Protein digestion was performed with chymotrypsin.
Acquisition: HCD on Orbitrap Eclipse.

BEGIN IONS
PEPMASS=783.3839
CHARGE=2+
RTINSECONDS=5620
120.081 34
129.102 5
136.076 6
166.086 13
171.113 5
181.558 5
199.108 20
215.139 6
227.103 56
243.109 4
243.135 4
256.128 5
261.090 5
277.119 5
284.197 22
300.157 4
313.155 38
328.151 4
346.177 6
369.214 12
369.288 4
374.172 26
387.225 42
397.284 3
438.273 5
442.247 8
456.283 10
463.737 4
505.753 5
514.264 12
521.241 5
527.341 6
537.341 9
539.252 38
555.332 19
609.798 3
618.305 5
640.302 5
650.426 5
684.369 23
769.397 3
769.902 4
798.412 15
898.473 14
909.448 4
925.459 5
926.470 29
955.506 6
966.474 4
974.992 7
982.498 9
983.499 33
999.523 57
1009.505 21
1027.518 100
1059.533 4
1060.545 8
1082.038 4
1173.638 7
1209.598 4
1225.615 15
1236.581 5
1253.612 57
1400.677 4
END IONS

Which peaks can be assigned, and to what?
166.09 y_1, 313.16 y_2, 539.25 y_4, 640.30 y_5, 442.25 b_4, 555.33 b_5, 684.37 b_6, 798.41 b_7, 926.47 b_8, 463.74 b_8++, 1027.52 b_9, 514.26 b_9++, 1253.61 b_11, 1400.68 b_12, 521.24 y_4-H2O, 909.45 b_8-NH3, 1009.51 b_9-H2O, 505.75 b_9-NH3++, 1236.58 b_11-NH3, 618.31 b_11-H2O++, 898.47 a_8, 999.52 a_9, 1225.62 a_11, 171.11 int GL, 199.11 int TP, 215.14 int LE-CO, 227.10 int PE, 243.11 int NQ, 243.14 int LE, 277.12 int EF, 284.20 int GLL, 328.15 int TPE, 374.17 int PEF, 120.08 imm(F)

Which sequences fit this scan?
RDGLLENQTPEFF
Est. probability: 99%

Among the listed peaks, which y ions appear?
y1, y2, y4 and y5.

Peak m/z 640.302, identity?
Peak at m/z 640.302, assigned y_5: the last 5 residues (TPEFF), charge 1+.

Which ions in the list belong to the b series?
b4, b5, b6, b7, b8, b9, b11 and b12.